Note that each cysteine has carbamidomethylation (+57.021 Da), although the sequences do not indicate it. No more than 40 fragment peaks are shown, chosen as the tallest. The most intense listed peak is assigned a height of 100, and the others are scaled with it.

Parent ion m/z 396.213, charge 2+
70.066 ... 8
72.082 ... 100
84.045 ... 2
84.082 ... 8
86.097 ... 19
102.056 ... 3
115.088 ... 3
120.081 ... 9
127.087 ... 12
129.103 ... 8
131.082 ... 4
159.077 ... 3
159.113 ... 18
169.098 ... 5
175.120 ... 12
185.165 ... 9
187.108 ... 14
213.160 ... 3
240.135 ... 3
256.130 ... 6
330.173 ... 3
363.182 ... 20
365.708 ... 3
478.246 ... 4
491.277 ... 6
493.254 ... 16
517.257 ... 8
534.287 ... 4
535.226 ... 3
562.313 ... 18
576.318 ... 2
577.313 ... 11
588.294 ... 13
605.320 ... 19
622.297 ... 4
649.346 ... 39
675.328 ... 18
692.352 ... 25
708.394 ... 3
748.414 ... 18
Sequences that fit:
1. VSAK[Carbamyl]GMR (good, 90%)
Elemental formula: C31H58N12O10S | Bonds covered: 5 of 6 | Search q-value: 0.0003 | Protein's organism: Enterobacter cloacae
Interpreted peaks:
  175.120 y1
  363.182 y3
  534.287 y4
  605.320 y5
  692.352 y6
  187.108 b2
  517.257 y4-NH3
  588.294 y5-NH3
  675.328 y6-NH3
  169.098 b2-H2O
  240.135 b3-H2O
  159.113 a2
  131.082 int SA-CO
  159.077 int SA
  72.082 Imm-V

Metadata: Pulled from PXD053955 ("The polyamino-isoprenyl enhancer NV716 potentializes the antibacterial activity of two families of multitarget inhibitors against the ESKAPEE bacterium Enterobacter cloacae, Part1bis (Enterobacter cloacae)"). In terms of species, the sample is from Enterobacter cloacae. Conditions of this sample: strain: ATCC 23355; material: cell lysate; extract: streptavidin enrichment of click-labelled proteins. Digestion protease: trypsin. Data were collected on Q Exactive Plus. The software merged each recognised isotope cluster into one peak at charge 1.